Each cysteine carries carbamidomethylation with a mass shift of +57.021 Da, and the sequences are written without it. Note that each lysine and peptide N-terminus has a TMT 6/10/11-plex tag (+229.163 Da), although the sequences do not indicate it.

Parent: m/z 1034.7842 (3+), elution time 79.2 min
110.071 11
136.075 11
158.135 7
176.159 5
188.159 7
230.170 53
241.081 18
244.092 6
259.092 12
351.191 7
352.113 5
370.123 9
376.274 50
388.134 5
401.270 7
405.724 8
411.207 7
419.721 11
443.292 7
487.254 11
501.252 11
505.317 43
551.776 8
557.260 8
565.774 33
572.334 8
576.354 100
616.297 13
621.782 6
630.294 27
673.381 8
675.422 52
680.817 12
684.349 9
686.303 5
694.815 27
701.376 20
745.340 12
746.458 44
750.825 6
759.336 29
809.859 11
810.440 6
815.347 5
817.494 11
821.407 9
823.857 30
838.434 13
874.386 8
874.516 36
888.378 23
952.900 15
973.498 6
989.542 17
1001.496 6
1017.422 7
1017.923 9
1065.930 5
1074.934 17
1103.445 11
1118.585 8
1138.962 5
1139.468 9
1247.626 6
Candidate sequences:
1) GREEHY[+79.9663]EEEEEEEEDGAAVAEK 99%
Monoisotopic mass: 3101.3392 Da
Backbone bonds with an ion: 14 of 21
Protein: Golgi integral membrane protein 4 (GOLIM4, O00461)
Taxon: Homo sapiens
Residues whose order the peaks leave open: G1-R2, Y6-E12
Peak labels:
110.071 11 imm H
136.075 11 imm Y
158.135 7 ?
176.159 5 ?
188.159 7 ?
230.170 53 cleaved tag
241.081 18 int. EE-H2O
244.092 6 int. DGA
259.092 12 int. EE
351.191 7 b4 2+
352.113 5 ?
370.123 9 int. EEE-H2O
376.274 50 y1
388.134 5 int. EEE
401.270 7 ?
405.724 8 ?
411.207 7 b5-NH3 2+
419.721 11 b5 2+
443.292 7 b2
487.254 11 ?
501.252 11 ?
505.317 43 y2
551.776 8 ?
557.260 8 ?
565.774 33 ?
572.334 8 b3
576.354 100 y3
616.297 13 ?
621.782 6 ?
630.294 27 ?
673.381 8 a4
675.422 52 y4
680.817 12 ?
684.349 9 b4-NH3
686.303 5 ?
694.815 27 ?
701.376 20 b4
745.340 12 ?
746.458 44 y5
750.825 6 ?
759.336 29 ?
809.859 11 ?
810.440 6 a5
815.347 5 ?
817.494 11 y6
821.407 9 b5-NH3
823.857 30 ?
838.434 13 b5
874.386 8 ?
874.516 36 y7
888.378 23 ?
952.900 15 ?
973.498 6 ?
989.542 17 y8
1001.496 6 ?
1017.422 7 ?
1017.923 9 ?
1065.930 5 ?
1074.934 17 ?
1103.445 11 ?
1118.585 8 y9
1138.962 5 ?
1139.468 9 ?
1247.626 6 y10

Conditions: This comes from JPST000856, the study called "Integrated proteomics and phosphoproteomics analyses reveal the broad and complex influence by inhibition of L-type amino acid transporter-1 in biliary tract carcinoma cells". Material from Homo sapiens was analysed. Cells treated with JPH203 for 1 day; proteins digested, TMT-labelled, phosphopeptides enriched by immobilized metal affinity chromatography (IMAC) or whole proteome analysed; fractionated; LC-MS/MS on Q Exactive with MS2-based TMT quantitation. The sample: strain: KKU-213; material: biliary tract cancer cells; extract: whole proteome. Proteins were proteolysed with trypsin. Tandem mass spectra were obtained on Q Exactive.